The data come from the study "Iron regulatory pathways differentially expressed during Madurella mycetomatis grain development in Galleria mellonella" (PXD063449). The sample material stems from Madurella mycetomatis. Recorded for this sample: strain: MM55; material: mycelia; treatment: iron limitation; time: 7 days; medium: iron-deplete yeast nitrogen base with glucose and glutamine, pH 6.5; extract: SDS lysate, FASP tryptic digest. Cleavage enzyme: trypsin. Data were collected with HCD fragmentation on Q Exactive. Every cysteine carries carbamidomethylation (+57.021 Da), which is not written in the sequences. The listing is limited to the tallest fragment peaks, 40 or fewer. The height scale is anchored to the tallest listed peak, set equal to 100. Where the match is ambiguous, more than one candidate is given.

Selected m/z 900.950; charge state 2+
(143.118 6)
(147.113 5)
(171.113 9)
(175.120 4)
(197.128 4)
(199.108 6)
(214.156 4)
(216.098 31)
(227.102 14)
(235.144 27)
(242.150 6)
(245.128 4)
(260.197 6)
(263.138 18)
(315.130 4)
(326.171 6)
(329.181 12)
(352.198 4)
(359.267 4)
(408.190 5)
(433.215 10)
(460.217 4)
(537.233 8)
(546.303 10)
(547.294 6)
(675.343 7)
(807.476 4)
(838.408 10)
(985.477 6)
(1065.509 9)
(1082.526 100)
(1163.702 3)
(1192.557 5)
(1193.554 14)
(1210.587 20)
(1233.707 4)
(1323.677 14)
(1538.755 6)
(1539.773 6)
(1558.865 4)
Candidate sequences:
1. YVSQLQPFYEISGGGR | 99%
Modified residues: none | Bond coverage: 10 of 15
Fragment matches:
(143.118 6) [unknown]
(147.113 5) [unknown]
(171.113 9) [unknown]
(175.120 4) [y1]
(197.128 4) [unknown]
(199.108 6) [unknown]
(214.156 4) [int QL-CO]
(216.098 31) [int SQ]
(227.102 14) [unknown]
(235.144 27) [a2]
(242.150 6) [int QL]
(245.128 4) [b2-H2O]
(260.197 6) [unknown]
(263.138 18) [b2]
(315.130 4) [unknown]
(326.171 6) [unknown]
(329.181 12) [int SQL]
(352.198 4) [unknown]
(359.267 4) [unknown]
(408.190 5) [int PFY]
(433.215 10) [y5]
(460.217 4) [b4-H2O]
(537.233 8) [int PFYE]
(546.303 10) [y6]
(547.294 6) [unknown]
(675.343 7) [y7]
(807.476 4) [unknown]
(838.408 10) [y8]
(985.477 6) [y9]
(1065.509 9) [y10-NH3]
(1082.526 100) [y10]
(1163.702 3) [unknown]
(1192.557 5) [unknown]
(1193.554 14) [y11-NH3]
(1210.587 20) [y11]
(1233.707 4) [unknown]
(1323.677 14) [y12]
(1538.755 6) [y14]
(1539.773 6) [unknown]
(1558.865 4) [unknown]